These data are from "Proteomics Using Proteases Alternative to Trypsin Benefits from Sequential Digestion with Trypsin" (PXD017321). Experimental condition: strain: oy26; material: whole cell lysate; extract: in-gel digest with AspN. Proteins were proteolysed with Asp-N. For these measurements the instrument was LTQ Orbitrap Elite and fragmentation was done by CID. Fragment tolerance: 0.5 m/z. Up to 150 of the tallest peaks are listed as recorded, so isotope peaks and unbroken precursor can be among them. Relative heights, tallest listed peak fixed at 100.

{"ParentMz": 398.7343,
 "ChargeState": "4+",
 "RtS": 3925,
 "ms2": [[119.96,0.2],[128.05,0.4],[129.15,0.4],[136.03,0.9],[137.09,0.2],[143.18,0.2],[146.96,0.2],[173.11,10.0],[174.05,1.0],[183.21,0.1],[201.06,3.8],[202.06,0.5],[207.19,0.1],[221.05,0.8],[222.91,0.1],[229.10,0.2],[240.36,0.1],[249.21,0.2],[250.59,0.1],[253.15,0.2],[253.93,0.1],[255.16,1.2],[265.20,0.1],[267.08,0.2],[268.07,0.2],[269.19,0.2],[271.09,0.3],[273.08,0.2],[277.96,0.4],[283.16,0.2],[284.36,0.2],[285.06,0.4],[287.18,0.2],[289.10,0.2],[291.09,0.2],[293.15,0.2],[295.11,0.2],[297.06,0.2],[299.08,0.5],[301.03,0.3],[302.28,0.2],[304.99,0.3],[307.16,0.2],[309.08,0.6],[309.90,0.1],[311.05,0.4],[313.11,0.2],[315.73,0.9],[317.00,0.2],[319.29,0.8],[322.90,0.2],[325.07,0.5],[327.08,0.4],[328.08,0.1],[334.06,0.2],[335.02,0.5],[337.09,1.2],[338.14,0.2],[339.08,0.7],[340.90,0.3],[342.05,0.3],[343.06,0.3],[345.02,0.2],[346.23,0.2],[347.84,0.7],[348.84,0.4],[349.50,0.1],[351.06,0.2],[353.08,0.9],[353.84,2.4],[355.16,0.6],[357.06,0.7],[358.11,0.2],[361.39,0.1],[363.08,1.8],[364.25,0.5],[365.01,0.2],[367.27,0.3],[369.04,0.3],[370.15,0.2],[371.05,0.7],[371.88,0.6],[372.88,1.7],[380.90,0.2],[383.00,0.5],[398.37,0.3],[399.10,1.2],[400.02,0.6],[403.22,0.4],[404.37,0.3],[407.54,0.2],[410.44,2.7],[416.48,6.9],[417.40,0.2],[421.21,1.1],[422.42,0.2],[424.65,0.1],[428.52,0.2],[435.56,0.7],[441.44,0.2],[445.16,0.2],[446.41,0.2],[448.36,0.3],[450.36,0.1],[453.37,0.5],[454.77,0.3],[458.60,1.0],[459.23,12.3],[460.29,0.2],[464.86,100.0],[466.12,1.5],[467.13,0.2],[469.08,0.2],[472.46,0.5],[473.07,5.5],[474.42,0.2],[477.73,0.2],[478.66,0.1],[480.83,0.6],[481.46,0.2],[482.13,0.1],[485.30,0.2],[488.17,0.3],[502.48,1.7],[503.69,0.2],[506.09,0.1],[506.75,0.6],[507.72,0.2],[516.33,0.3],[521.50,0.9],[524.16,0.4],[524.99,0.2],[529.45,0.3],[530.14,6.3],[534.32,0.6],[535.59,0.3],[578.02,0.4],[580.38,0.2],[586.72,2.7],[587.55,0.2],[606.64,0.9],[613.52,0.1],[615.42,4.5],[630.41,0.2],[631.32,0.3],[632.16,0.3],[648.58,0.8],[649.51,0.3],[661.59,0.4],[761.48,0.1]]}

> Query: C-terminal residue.
It is alanine (A).

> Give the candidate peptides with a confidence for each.
  SLYGLNLSLRKEKA [secure, 99%]

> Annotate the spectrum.
173.11	a2
353.84	y9+++
416.48	y7++
459.23	b12+++ or y12-NH3+++
464.86	y12+++
473.07	y8++
530.14	y9++
586.72	y10++

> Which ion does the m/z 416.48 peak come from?
At m/z 416.48 the ion is y7++, which denotes the last 7 residues (SLRKEKA), charge 2+.

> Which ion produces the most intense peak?
The signal at m/z 464.86 is annotated y12+++: the last 12 residues (YGLNLSLRKEKA), charge 3+.

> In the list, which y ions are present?
y7, y8, y9, y10 and y12.